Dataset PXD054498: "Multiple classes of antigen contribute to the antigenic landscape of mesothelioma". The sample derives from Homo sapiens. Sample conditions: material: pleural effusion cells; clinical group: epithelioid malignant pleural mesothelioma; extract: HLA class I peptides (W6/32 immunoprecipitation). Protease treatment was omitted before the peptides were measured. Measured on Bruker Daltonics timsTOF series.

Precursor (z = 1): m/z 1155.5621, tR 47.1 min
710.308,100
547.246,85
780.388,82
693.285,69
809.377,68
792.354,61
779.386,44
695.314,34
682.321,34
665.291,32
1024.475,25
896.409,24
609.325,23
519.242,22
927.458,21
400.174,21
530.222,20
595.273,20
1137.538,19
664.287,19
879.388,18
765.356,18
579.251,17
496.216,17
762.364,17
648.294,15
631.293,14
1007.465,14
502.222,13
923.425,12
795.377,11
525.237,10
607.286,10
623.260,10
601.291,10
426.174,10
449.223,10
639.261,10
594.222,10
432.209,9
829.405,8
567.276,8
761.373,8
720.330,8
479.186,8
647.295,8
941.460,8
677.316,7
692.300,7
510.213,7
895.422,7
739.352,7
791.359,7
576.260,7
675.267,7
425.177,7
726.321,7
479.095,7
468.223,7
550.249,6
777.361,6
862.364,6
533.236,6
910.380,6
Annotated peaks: y5 = 609.325, y8 +ANF = 941.460, b4 = 400.174, b5 +F = 547.246, b6 +Y = 710.308, b7 +V = 809.377, b8 +S = 896.409, b9 +Q = 1024.475, y6-NH3 = 739.352, b5-NH3 = 530.222, b6-H2O = 692.300, b6-NH3 = 693.285, b7-H2O = 791.359, b7-NH3 = 792.354, b8-NH3 = 879.388, a6 = 682.321, parent-H2O = 1137.538, internal-NFY = 425.177, internal-ANFY = 496.216
ID: DVANFYVSQL
Match probability: 99%
Also possible: n/a
PTMs: none
Formula: C53H78N12O17
Share of listed intensity explained: 50%
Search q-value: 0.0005
Source protein: Gem-associated protein 7 (GEMIN7, Q9H840)
Residues: 98-107
Neutral mass: 1154.555 Da
Order not shown by the fragments: D1-V2, A3-N4